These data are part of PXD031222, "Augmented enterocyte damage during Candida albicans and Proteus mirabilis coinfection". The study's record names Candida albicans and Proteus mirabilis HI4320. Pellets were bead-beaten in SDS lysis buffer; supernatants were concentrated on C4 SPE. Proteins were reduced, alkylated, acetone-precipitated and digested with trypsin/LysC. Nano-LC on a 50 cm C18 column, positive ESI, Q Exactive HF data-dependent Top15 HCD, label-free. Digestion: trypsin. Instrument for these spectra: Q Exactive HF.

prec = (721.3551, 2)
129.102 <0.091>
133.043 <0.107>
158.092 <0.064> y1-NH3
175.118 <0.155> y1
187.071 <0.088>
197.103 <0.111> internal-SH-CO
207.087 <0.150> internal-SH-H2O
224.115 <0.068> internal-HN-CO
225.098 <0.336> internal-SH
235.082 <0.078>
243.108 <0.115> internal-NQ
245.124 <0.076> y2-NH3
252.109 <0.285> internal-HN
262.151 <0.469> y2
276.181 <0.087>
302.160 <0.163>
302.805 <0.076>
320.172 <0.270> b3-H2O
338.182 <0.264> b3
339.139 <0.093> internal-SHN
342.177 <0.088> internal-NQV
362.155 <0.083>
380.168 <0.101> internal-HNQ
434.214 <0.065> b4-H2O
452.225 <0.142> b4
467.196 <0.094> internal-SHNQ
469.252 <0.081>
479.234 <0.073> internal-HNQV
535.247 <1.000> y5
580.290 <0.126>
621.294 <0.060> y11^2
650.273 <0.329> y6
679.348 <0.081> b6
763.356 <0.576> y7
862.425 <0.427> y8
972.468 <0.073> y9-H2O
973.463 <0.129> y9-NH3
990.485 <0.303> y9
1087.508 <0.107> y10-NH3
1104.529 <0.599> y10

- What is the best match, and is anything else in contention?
  ISHNQVIDGSESR
Match probability: 0.99
Also possible: n/a